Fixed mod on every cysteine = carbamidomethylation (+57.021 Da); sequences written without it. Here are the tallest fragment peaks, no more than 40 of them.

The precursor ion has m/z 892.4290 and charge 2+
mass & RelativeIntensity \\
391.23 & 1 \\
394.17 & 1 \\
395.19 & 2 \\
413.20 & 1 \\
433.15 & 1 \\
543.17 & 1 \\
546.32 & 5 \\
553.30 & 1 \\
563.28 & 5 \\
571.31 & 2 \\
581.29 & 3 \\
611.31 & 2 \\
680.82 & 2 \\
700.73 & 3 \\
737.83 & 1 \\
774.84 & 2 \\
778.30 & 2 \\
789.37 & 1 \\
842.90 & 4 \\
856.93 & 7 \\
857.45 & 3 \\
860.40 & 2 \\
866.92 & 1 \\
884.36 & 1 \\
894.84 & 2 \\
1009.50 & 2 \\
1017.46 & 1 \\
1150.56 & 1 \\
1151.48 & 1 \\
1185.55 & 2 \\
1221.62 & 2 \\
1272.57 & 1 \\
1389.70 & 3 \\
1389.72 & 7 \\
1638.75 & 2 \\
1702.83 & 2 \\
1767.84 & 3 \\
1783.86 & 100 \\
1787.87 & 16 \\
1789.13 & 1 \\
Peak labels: y3 at 391.23 | y8 at 1017.46 | y10 at 1185.55 | y11 at 1272.57 | y13^2 at 737.83 | y15^2 at 842.90 | b6-18 at 581.29
Best candidate: VPLDSSPATCHNNIMK (good, 90%)
Modifications: only the fixed ones | Formula: C74H122N22O25S2 | Precursor error: +2.3 ppm | Intensity explained: 7% | Bonds covered: 6 of 15 | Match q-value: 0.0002 | From protein: von Willebrand factor (VWF, P04275) | Residues: 1037-1052 | Organism: Homo sapiens | Order not shown by the fragments: P2-L3, D4-S5, P7-A8, T9-N13, I14-K16

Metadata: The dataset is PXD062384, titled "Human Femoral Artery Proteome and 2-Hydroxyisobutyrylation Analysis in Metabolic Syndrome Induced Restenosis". The sample was sourced from Homo sapiens. The digestion used trypsin. Instrument: timsTOF Pro. Charge deconvolution was applied to those fragments whose charge was readable.